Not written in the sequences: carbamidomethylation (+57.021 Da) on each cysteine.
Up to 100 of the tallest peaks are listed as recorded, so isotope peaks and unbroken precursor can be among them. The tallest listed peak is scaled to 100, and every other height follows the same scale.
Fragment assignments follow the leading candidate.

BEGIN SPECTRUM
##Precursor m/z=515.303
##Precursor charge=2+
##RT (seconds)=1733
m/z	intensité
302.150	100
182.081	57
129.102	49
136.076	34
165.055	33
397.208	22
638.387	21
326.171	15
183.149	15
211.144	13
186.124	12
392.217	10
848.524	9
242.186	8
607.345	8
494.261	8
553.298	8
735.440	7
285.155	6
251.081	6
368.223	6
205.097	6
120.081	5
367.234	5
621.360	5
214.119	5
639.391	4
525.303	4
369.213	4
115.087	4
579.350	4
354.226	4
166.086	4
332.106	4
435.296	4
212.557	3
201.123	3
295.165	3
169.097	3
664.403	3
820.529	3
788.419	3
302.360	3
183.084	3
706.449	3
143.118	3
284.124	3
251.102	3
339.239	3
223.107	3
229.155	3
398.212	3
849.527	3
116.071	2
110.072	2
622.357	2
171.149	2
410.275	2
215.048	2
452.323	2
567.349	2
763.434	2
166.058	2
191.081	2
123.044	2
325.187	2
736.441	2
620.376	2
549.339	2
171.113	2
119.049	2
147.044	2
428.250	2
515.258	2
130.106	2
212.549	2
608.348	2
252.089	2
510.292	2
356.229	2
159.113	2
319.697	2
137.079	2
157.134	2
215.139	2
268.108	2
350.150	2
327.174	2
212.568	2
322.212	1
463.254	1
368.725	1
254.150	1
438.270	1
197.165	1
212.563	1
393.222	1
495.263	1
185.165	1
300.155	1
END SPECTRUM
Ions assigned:
  136.076 imm(Y)
  137.079 imm(Y) M+1
  182.081 y1
  183.084 y1 M+1
  242.186 b2
  284.124 int DAP
  295.165 y2
  300.155 int IDA
  319.697 b6^2+
  322.212 b3-17
  326.171 int PID
  327.174 int PID M+1
  339.239 b3
  368.223 b7^2+
  368.725 b7^2+ M+1
  392.217 y3
  393.222 y3 M+1
  397.208 int PIDA
  398.212 int PIDA M+1
  435.296 b4-17
  452.323 b4
  463.254 y4
  494.261 int PIDAP
  495.263 int PIDAP M+1
  549.339 b5-18
  567.349 b5
  607.345 int PIDAPI
  608.348 int PIDAPI M+1
  620.376 b6-18
  621.360 b6-17
  622.357 b6-17 M+1
  638.387 b6
  639.391 b6 M+1
  735.440 b7
  736.441 b7 M+1
  788.419 y7
  820.529 a8
  848.524 b8
  849.527 b8 M+1
Candidates:
1) LKPIDAPIY (98%)
PTMs: none
Molecular formula: C50H80N10O13
Calculated mass: 1028.5906 Da
Bond coverage: 7 of 8
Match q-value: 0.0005
Precursor neutral mass: 1028.591 Da
Order taken from the database: L1-K2

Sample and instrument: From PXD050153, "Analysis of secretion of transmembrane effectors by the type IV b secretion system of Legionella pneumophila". The sample derives from Legionella pneumophila. Digest: trypsin. Fragmentation: HCD; instrument: Q Exactive.